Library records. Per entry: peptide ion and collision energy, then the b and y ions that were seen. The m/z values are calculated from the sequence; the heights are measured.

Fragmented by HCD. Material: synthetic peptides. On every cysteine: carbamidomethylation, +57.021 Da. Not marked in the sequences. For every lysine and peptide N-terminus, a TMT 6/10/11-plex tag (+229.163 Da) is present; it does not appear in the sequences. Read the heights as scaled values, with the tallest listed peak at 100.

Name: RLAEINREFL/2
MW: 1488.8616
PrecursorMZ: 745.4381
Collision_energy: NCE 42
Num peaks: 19
132.102 20 y1
279.170 52 y2
386.271 100 b1
406.763 15 b5++
463.785 57 b6++
499.355 15 b2
541.835 58 b7++
564.314 28 y4
570.393 22 b3
606.357 40 b8++
678.357 42 y5
679.891 28 b9++
699.435 93 b4
791.441 55 y6
812.519 22 b5
920.484 15 y7
926.562 63 b6
991.521 83 y8
1104.605 63 y9

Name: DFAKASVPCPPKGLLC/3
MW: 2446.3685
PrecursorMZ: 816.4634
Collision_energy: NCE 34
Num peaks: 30
179.048 8 y1
292.133 3 y2
345.197 16 b1
458.778 1 y6++
460.784 10 b4++
492.266 6 b2
496.302 18 b5++
507.304 32 y7++
539.818 100 b6++
563.303 5 b3
589.353 73 b7++
635.846 7 y9++
637.879 4 b8++
717.894 23 b9++
766.421 2 b10++
819.496 5 y5
916.549 16 y6
920.561 5 b4
943.044 2 y13++
978.562 1 y14++
991.598 6 b5
993.576 3 b12++
1013.602 47 y7
1052.097 1 y15++
1078.630 14 b6
1173.632 4 y8
1177.698 10 b7
1270.685 21 y9
1369.753 1 y10
1434.781 2 b9

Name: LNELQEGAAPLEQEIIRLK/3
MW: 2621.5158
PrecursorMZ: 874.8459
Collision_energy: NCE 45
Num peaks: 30
343.254 32 b1
376.276 30 y1
379.776 1 y4++
436.318 6 y5++
457.297 38 b2
489.360 24 y2
564.869 7 y7++
586.340 100 b3
645.461 7 y3
699.424 51 b4
734.458 14 y10++
758.545 4 y4
769.977 4 y11++
827.482 32 b5
871.629 10 y5
956.525 14 b6
1000.672 6 y6
1013.547 27 b7
1067.589 3 b17++
1084.584 23 b8
1128.730 14 y7
1155.621 15 b9
1257.773 8 y8
1370.857 6 y9
1467.910 25 y10
1494.800 1 b12
1538.947 7 y11
1609.984 1 y12
1667.005 7 y13
1796.048 3 y14